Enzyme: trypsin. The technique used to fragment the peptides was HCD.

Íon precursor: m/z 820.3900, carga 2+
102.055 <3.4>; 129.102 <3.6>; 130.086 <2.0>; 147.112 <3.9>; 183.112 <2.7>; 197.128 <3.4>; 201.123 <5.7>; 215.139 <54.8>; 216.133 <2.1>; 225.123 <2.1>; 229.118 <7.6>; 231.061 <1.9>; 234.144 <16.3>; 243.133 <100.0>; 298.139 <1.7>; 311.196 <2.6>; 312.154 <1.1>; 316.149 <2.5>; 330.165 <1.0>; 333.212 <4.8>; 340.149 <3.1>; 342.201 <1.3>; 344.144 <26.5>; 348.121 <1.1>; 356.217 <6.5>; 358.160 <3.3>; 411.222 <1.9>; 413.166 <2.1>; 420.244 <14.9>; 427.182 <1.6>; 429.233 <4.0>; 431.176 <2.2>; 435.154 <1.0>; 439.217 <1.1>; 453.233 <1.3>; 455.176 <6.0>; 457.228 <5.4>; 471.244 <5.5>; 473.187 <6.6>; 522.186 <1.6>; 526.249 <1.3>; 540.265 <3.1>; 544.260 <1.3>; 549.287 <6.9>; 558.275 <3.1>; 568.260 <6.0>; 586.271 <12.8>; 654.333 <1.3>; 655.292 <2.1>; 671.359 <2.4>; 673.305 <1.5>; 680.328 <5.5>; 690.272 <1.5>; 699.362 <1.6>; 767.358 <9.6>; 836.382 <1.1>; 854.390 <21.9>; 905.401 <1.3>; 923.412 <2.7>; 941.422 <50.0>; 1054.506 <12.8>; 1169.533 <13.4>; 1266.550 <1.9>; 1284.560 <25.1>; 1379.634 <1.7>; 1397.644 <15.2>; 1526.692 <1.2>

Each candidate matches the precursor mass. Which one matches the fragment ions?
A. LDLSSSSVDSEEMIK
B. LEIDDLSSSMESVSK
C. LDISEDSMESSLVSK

Candidate B. b and y ions with a match: 5 for A, 18 for B and 9 for C.

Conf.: near certain, 99%
Interpreted peaks: 243.133 b2, 215.139 a2, 941.422 y9, 344.144 internal IDD, 1284.560 y12, 854.390 y8, 234.144 y2, 1397.644 y13, 420.244 y4, 1169.533 y11, 586.271 b5, 1054.506 y10, 767.358 y7, 229.118 internal ID, 549.287 y5, 473.187 internal EIDD, 356.217 b3, 568.260 b5-H2O, 201.123 internal LS, 680.328 y6, 471.244 b4, 457.228 internal IDDL, 333.212 y3, 147.112 y1, 129.102 y1-H2O, 102.055 imm. E, 358.160 internal EID, 340.149 internal EID-H2O, 558.275 a5, 183.112 internal LS-H2O, 923.412 y9-H2O, 316.149 internal DLS, 431.176 internal DDLS, 225.123 b2-H2O, 216.133 y2-H2O, 130.086 y1-NH3, 1266.550 y12-H2O, 231.061 internal DD, 1379.634 y13-H2O, 298.139 internal DLS-H2O, 453.233 b4-H2O, 1526.692 y14, 348.121 internal SME, 836.382 y8-H2O, 435.154 internal SSME